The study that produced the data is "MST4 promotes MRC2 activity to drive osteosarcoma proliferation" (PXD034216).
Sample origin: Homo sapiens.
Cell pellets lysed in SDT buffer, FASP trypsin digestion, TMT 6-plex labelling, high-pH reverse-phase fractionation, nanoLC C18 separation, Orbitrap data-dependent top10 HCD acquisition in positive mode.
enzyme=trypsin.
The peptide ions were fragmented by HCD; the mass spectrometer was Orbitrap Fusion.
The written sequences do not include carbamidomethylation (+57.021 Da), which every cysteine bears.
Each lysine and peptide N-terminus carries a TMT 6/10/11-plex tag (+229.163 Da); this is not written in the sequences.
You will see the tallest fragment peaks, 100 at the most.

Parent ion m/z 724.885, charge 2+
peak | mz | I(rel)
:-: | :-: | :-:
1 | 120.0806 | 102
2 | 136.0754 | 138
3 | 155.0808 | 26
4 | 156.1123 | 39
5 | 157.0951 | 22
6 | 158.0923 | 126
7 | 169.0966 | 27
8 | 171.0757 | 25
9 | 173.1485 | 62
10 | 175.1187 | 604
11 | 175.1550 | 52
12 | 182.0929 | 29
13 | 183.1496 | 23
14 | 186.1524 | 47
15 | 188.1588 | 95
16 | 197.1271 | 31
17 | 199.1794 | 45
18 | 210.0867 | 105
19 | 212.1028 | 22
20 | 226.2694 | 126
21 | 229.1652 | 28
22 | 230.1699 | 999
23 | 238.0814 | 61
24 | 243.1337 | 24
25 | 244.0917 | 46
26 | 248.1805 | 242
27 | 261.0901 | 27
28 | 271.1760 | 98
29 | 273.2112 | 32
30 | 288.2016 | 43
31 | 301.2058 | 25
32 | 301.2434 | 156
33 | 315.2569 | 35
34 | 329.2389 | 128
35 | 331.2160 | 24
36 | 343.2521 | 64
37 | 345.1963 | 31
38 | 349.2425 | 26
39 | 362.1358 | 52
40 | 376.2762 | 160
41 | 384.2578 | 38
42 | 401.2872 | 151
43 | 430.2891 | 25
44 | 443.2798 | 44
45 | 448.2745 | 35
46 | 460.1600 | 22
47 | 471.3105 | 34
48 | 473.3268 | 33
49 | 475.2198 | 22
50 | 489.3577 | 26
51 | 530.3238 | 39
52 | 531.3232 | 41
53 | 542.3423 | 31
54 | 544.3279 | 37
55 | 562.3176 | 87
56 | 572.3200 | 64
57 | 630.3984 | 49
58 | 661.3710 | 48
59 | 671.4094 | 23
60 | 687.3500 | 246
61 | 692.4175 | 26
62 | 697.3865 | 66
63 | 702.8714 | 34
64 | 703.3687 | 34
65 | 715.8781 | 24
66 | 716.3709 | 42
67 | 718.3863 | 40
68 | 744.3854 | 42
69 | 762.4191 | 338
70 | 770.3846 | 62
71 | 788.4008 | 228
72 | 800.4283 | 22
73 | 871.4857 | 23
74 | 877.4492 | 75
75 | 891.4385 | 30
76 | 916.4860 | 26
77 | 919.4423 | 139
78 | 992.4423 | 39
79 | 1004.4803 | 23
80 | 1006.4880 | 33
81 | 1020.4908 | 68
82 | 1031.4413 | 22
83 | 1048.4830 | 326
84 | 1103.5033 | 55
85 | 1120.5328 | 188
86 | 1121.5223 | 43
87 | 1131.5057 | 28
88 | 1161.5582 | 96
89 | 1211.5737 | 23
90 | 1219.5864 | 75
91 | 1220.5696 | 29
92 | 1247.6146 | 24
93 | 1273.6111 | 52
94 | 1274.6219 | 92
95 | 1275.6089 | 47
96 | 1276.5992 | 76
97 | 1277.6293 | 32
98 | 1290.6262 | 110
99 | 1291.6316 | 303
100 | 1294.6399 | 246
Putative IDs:
- VNEDTMELIR (moderate, 80%)
- VNEDTMELLR (very weak, 15%)
Mass alone cannot separate the I and L versions.
Measured neutral mass: 1447.755 Da
Ion assignments (top candidate): 175.1187: y(1)+, 288.2016: y(2)+, 401.2872: y(3)+, 530.3238: y(4)+, 661.3710: y(5)+, 762.4191: y(6)+, 877.4492: y(7)+, 1006.4880: y(8)+, 1120.5328: y(9)+, 329.2389: b(1)+, 443.2798: b(2)+, 572.3200: b(3)+, 687.3500: b(4)+, 788.4008: b(5)+, 919.4423: b(6)+, 1048.4830: b(7)+, 1161.5582: b(8)+, 158.0923: y(1)-NH3+, 271.1760: y(2)-NH3+, 384.2578: y(3)-NH3+, 1103.5033: y(9)-NH3+, 770.3846: b(5)-H2O+, 301.2434: a(1)+, 544.3279: a(3)+, 891.4385: a(6)+, 1020.4908: a(7)+, 715.8781: precursor-H2O++, 716.3709: precursor-NH3++, 243.1337: EL internal, 244.0917: NE internal, 261.0901: ME internal, 362.1358: TME internal, 475.2198: TMEL internal, 230.1699: intact tag